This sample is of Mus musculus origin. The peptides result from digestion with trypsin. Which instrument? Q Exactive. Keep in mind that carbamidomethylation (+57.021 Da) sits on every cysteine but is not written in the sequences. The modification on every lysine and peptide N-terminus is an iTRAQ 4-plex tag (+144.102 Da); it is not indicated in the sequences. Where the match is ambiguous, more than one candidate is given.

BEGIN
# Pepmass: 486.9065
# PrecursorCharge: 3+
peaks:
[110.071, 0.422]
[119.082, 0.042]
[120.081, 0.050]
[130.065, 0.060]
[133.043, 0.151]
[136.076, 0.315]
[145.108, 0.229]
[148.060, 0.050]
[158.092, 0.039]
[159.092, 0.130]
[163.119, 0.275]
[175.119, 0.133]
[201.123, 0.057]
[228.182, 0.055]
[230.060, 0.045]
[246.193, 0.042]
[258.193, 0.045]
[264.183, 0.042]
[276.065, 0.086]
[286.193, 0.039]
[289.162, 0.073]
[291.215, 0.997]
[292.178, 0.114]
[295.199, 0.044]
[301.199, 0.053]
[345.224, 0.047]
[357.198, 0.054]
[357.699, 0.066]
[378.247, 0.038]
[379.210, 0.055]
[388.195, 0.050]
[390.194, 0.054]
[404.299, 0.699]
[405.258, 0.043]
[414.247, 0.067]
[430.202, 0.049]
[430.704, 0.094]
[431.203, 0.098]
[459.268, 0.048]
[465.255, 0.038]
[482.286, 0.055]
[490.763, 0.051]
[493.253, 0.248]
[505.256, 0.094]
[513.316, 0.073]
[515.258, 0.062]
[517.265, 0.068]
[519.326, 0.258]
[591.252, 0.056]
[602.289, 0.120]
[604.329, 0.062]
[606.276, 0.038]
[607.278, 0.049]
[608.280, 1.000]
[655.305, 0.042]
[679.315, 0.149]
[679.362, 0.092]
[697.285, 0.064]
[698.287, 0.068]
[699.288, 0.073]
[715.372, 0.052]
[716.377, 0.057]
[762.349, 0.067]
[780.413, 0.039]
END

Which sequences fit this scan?
- FSNDATCDIK | very high, 99%

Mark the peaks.
120.081 [imm(F)], 133.043 [imm(C(cam))], 145.108 [whole tag], 264.183 [a1], 276.065 [int(CD)], 291.215 [y1], 292.178 [b1], 379.210 [b2], 404.299 [y2], 465.255 [a3], 493.253 [b3], 519.326 [y3], 591.252 [b4-NH3], 608.280 [b4], 679.315 [b5], 679.362 [y4], 762.349 [b6-H2O]

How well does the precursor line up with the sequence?
Error in ppm: -6.0 (calculated m/z 486.9094).

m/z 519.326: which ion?
The signal at m/z 519.326 is annotated y3: the last 3 residues (DIK), charge 1+.

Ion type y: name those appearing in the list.
y1, y2, y3 and y4.